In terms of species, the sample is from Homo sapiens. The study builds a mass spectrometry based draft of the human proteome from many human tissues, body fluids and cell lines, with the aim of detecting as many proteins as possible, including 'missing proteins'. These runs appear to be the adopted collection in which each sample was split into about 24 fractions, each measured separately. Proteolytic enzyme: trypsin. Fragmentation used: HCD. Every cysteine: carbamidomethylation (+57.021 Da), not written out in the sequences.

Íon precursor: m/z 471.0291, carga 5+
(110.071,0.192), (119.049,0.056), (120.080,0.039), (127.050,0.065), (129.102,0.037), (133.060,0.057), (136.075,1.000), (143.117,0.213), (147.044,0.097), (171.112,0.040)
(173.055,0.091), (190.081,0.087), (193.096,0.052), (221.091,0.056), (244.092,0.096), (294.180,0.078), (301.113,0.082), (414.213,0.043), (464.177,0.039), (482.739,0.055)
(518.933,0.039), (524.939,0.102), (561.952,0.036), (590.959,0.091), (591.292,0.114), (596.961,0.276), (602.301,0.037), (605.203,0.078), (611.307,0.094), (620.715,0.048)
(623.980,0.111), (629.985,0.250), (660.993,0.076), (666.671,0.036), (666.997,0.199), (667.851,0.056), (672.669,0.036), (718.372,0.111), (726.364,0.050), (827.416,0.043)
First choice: YGN[Deamidated]QVSEHTLGTVHTHSAHFK (prob. 50%); YGNQ[Deamidated]VSEHTLGTVHTHSAHFK (prob. 50%)
Source protein: Amine oxidase [copper-containing] 3 (AOC3, Q16853)
Species: Homo sapiens
Observed mass: 2350.109 Da
Fragment matches, assuming the first: 294.18 y2, 726.36 y6, 827.42 y7, 414.21 y7++, 482.74 y8++, 611.31 y11++, 667.85 y12++, 718.37 y13++, 524.94 y14+++, 596.96 y16+++, 629.99 y17+++, 672.67 y18+++, 221.09 b2, 464.18 b4, 129.10 y1-H2O, 602.30 y11-H2O++, 193.10 a2, 143.12 internal LG-CO, 171.11 internal LG, 173.06 internal GN[Deamidated], 244.09 internal N[Deamidated]Q, 301.11 internal GN[Deamidated]Q, 110.07 H immonium, 120.08 F immonium, 136.08 Y immonium